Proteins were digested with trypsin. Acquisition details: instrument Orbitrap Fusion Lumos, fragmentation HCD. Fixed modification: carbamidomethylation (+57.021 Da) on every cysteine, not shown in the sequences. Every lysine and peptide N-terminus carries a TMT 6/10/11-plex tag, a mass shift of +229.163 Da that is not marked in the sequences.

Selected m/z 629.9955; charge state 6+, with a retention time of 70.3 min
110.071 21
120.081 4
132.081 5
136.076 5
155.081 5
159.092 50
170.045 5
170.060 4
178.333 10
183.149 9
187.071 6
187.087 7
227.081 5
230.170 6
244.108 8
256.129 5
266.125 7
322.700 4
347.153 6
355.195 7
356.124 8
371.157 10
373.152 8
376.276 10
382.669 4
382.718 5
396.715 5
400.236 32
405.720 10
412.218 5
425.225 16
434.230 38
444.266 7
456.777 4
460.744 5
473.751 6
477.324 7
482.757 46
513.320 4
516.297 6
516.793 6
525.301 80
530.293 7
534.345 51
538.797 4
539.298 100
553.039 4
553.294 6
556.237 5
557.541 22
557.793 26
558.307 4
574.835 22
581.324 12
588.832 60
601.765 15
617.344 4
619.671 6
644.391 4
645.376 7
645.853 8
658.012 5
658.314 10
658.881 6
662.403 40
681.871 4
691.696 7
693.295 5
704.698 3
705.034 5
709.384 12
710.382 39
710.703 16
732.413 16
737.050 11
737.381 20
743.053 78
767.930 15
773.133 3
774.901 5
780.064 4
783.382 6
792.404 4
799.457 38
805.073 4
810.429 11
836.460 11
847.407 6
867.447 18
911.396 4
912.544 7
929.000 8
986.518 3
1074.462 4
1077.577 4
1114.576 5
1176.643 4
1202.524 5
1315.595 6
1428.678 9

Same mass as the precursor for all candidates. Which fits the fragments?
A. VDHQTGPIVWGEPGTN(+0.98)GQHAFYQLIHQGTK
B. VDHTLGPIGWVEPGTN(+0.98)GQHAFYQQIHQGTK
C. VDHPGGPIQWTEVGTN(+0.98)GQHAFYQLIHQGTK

A, namely VDHQTGPIVWGEPGTN(+0.98)GQHAFYQLIHQGTK.

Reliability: probable
Fragment assignments: 539.298 = b8 2+, 743.053 = y18 3+, 588.832 = b9 2+, 534.345 = y3, 159.092 = imm. W, 482.757 = b7 2+, 662.403 = y4, 710.382 = b11 2+, 799.457 = y5, 434.230 = b6 2+, 400.236 = y5 2+, 110.071 = imm. H, 867.447 = b6, 732.413 = y10 2+, 710.703 = y17 3+, 425.225 = b6-H2O 2+, 767.930 = y11 2+, 709.384 = b4, 581.324 = b3, 810.429 = b5, 836.460 = y12 2+, 376.276 = y1, 405.720 = b5 2+, 371.157 = internal-PGTN(+0.98), 244.108 = internal-WG, 373.152 = internal-WGE, 929.000 = y14 2+, 645.376 = y4-NH3, 355.195 = b4 2+, 530.293 = b8-H2O 2+, 912.544 = y6, 266.125 = internal-HQ, 444.266 = b2, 691.696 = y16 3+, 477.324 = y2, 619.671 = y14 3+, 230.170 = tag ion, 658.881 = y9 2+, 473.751 = b7-H2O 2+, 187.071 = internal-GE, 774.901 = b12 2+, 155.081 = internal-GP, 396.715 = b5-H2O 2+, 256.129 = internal-TGP, 658.012 = y15 3+, 556.237 = internal-PGTN(+0.98)GQ, 136.076 = imm. Y, 456.777 = y6 2+, 805.073 = y20 3+, 681.871 = b10 2+, 644.391 = y4-H2O, 322.700 = y4-H2O 2+, 120.081 = imm. F, 513.320 = y7 2+, 986.518 = y15 2+